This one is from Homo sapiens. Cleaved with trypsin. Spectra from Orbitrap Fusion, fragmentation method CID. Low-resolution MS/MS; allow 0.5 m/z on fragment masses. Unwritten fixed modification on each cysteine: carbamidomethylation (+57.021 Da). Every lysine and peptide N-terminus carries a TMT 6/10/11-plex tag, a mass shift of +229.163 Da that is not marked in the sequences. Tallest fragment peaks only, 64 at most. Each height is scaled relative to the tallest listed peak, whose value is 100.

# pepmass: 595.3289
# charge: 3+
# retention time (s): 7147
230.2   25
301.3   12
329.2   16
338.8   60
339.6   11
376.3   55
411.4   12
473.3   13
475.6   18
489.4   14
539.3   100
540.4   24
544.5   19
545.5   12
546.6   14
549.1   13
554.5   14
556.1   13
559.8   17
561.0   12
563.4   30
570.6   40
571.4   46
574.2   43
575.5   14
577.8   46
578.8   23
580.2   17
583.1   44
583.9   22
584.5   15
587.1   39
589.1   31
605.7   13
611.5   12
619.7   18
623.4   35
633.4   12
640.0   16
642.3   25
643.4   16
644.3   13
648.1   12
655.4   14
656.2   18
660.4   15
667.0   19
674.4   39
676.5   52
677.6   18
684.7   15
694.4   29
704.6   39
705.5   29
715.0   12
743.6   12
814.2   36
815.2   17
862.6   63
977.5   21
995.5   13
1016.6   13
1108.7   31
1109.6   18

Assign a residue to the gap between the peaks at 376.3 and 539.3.
The two peaks differ by 163.0; this matches tyrosine (Y), residue mass 163.1.

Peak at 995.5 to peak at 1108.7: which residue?
Gap of 113.2 observed, consistent with residue mass 113.1 for leucine or isoleucine (L/I).

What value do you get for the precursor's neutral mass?
The m/z less the proton mass (1.00728), all multiplied by 3, is 1782.965 Da.

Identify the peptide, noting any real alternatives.
FPEAFSSIHYK
Est. probability: 0.95
Alternative assignments: none found

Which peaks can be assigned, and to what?
mz,ion
338.8,y3 2+
376.3,y1
411.4,b5 2+
489.4,b7-H2O 2+
539.3,y2
540.4,y2 isotope
556.1,y7 2+
623.4,b9 2+
656.2,y9 2+
674.4,b4
676.5,y3
677.6,y3 isotope
704.6,y10 2+
977.5,b7-H2O
995.5,b7
1108.7,b8
1109.6,b8 isotope

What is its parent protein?
Zinc finger FYVE domain-containing protein 1 (ZFYVE1, Q9HBF4), residues 350 to 360.